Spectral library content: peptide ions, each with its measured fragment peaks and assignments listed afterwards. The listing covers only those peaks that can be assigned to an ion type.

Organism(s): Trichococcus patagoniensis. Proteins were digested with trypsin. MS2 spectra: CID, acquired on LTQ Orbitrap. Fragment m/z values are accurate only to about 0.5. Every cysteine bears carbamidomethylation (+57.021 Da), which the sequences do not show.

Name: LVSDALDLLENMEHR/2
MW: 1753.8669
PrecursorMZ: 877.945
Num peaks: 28
387.06 7 a4
441.05 41 y3
486.34 10 b5
554.15 12 y4-H2O
572.22 8 y4
669.08 11 y5-NH3
670.71 55 y11++
686.15 73 y5
687.13 16 y5 isotope
728.28 22 y12++
772.35 63 y13++
815.25 92 y6
821.55 20 y14++
868.98 78 p-H2O++
928.35 100 y7
929.38 13 y7 isotope
940.34 17 b9
1041.38 64 y8
1042.44 40 y8 isotope
1156.34 88 y9
1157.51 23 y9 isotope
1269.59 41 y10
1270.61 10 y10 isotope
1296.42 12 b12-H2O
1443.44 17 b13
1542.51 18 y13
1580.80 19 b14
1581.78 22 b14 isotope
Chance of being right: 99%

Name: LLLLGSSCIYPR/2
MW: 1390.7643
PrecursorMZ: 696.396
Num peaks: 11
435.18 14 b4-H2O or y3
453.01 8 b4
583.07 36 y10++
597.32 3 b6
882.12 10 y7
939.33 100 y8
957.17 30 b9
1052.25 33 y9
1102.33 11 b10-H2O
1120.25 38 b10
1217.38 3 b11
Chance of being right: 99%